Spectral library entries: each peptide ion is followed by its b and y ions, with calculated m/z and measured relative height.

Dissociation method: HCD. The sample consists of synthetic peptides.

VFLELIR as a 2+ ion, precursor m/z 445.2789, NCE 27
175.1190;6 [y1]
247.1441;26 [b2]
288.2030;4 [y2]
322.2105;3 [y5(2+)]
360.2282;2 [b3]
395.7447;3 [y6(2+)]
401.2871;13 [y3]
489.2708;1 [b4]
530.3297;32 [y4]
643.4138;100 [y5]
790.4822;26 [y6]

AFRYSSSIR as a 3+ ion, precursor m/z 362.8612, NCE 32
175.1190;100 [y1]
288.2030;27 [y2]
375.2350;33 [y3]
434.7354;31 [y7(2+)]
462.2671;31 [y4]
508.2696;97 [y8(2+)]
549.2991;16 [y5]
712.3624;22 [y6]

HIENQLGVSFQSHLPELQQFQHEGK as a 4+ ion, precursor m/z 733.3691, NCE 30
147.1128;5 [y1]
204.1343;14 [y2]
247.6215;2 [b4(2+)]
251.1503;43 [b2]
311.6508;26 [b5(2+)]
333.1768;9 [y3]
368.1928;16 [b6(2+)]
373.1850;3 [y6(2+)]
380.1928;13 [b3]
396.7036;25 [b7(2+)]
470.2358;26 [y4]
489.7538;5 [b9(2+)]
493.2443;4 [b13(3+)]
494.2358;20 [b4]
557.7856;3 [y9(2+)]
598.2944;9 [y5]
622.2944;100 [b5]
651.6586;4 [y16(3+)]
670.8333;21 [y11(2+)]
680.6693;5 [y17(3+)]
727.3754;12 [y12(2+)]
729.3712;4 [b19(3+)]
735.3784;20 [b6]
739.3628;11 [b13(2+)]
745.3628;35 [y6]
792.3999;70 [b7]
795.9048;34 [y13(2+)]
839.4208;23 [y14(2+)]
873.4213;27 [y7]
891.4683;17 [b8]
903.4501;13 [y15(2+)]
908.9525;32 [b16(2+)]
965.4945;26 [b17(2+)]
976.9843;14 [y16(2+)]
978.5003;10 [b9]
1001.4799;11 [y8]
1020.5003;55 [y17(2+)]
1029.5238;16 [b18(2+)]
1070.0345;14 [y18(2+)]
1093.5531;3 [b19(2+)]
1098.5453;64 [y19(2+)]
1114.5640;4 [y9]
1340.6593;53 [y11]
1453.7434;4 [y12]

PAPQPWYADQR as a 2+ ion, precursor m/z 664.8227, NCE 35
169.0972;18 [b2]
175.1190;11 [y1]
266.1499;3 [b3]
303.1775;50 [y2]
394.2085;5 [b4]
418.2045;3 [y3]
468.2221;18 [y7(2+)]
489.2416;8 [y4]
580.7778;4 [y9(2+)]
616.2964;2 [y10(2+)]
652.3049;15 [y5]
838.3842;9 [y6]
840.4039;1 [b7]
935.4370;100 [y7]
1063.4956;4 [y8]
1160.5483;12 [y9]
1231.5854;3 [y10]

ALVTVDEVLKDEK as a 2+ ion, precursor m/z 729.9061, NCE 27
147.1128;14 [y1]
185.1284;87 [b2]
276.1554;42 [y2]
284.1969;34 [b3]
385.2445;27 [b4]
391.1823;19 [y3]
484.3130;5 [b5]
488.2533;2 [y8(2+)]
519.2773;21 [y4]
537.7875;8 [y9(2+)]
588.3113;57 [y10(2+)]
599.3399;5 [b6]
632.3614;21 [y5]
637.8455;100 [y11(2+)]
694.3876;14 [y12(2+)]
728.3825;7 [b7]
731.4298;13 [y6]
827.4509;5 [b8]
860.4724;29 [y7]
940.5350;4 [b9]
975.4993;71 [y8]
1074.5677;44 [y9]
1175.6154;86 [y10]
1183.6569;30 [b11]
1274.6838;28 [y11]
1312.6995;8 [b12]

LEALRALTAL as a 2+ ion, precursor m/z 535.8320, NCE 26
132.1019;39 [y1]
203.1390;52 [y2]
243.1339;73 [b2]
304.1867;18 [y3]
314.1711;16 [b3]
327.7003;2 [b6(2+)]
384.2423;4 [b7(2+)]
414.7687;1 [y8(2+)]
417.2708;2 [y4]
427.2551;1 [b4]
434.7662;21 [b8(2+)]
470.2847;18 [b9(2+)]
479.2900;1 [y9(2+)]
488.3079;1 [y5]
583.3562;8 [b5]
644.4090;14 [y6]
654.3933;8 [b6]
757.4930;15 [y7]
767.4774;42 [b7]
828.5302;100 [y8]
868.5251;49 [b8]
939.5622;50 [b9]
957.5728;20 [y9]

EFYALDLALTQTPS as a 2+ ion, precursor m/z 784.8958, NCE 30
203.1026;100 [y2]
277.1183;11 [b2]
304.1503;16 [y3]
432.2089;1 [y4]
440.1816;8 [b3]
511.2187;6 [b4]
533.2566;2 [y5]
624.3028;4 [b5]
717.3777;1 [y7]
739.3297;7 [b6]
852.4138;6 [b7]
923.4509;11 [b8]
1036.5350;3 [b9]
1137.5826;2 [b10]

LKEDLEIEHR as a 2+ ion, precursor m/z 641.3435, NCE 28
175.1190;39 [y1]
242.1863;29 [b2]
312.1779;20 [y2]
371.2289;15 [b3]
441.2205;12 [y3]
486.2558;7 [b4]
520.7540;11 [y8(2+)]
554.3045;16 [y4]
584.8015;54 [y9(2+)]
599.3399;5 [b5]
683.3471;21 [y5]
728.3825;5 [b6]
796.4312;21 [y6]
841.4666;7 [b7]
911.4581;34 [y7]
970.5092;8 [b8]
1040.5007;100 [y8]
1107.5681;17 [b9]